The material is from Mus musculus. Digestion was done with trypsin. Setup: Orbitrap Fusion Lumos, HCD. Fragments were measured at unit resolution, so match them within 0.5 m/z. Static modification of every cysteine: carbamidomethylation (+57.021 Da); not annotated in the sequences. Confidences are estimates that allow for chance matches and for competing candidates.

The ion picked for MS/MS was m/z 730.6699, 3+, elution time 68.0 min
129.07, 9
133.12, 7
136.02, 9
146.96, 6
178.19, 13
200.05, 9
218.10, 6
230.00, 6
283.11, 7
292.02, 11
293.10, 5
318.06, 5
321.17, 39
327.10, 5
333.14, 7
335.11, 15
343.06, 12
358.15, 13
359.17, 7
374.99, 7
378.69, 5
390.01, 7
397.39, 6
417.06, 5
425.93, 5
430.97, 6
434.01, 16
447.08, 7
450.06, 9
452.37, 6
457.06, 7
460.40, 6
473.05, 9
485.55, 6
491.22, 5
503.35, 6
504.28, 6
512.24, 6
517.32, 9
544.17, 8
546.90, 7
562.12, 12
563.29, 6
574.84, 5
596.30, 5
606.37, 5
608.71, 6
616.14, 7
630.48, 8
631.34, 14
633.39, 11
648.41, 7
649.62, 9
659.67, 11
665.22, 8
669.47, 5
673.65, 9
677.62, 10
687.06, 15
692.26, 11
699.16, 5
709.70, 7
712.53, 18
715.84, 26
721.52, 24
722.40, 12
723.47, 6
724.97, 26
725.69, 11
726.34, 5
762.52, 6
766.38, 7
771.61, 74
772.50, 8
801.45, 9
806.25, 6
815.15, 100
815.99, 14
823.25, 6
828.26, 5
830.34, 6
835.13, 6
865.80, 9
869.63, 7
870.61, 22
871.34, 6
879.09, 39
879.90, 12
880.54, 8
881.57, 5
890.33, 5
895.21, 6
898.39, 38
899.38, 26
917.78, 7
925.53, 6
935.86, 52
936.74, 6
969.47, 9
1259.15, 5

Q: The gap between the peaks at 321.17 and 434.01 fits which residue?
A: The gap equals 112.84 and corresponds to leucine or isoleucine (L/I), which has a residue mass of 113.08.

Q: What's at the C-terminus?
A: K, that is, lysine.

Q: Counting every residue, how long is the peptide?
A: 18 residues in total.

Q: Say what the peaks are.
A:
m/z 146.96: y1 +K
m/z 358.15: y3 +PN
m/z 631.34: y5 +LC
m/z 890.33: y7 +CV
m/z 771.61: y13²⁺
m/z 815.15: y14²⁺ +S
m/z 879.09: y15²⁺ +Q
m/z 935.86: y16²⁺ +L
m/z 677.62: y17³⁺ +C
m/z 321.17: b2 +CC
m/z 434.01: b3 +L
m/z 562.12: b4 +Q
m/z 129.07: y1-H2O
m/z 724.97: parent-H2O³⁺
m/z 563.29: b4+i

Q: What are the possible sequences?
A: CCLQSPSRPVDCVLCPNK
Probability: 0.99
Next best: -

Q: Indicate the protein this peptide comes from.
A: Bromodomain and PHD finger-containing protein 3 (Brpf3, B2KF05), residues 258 to 275.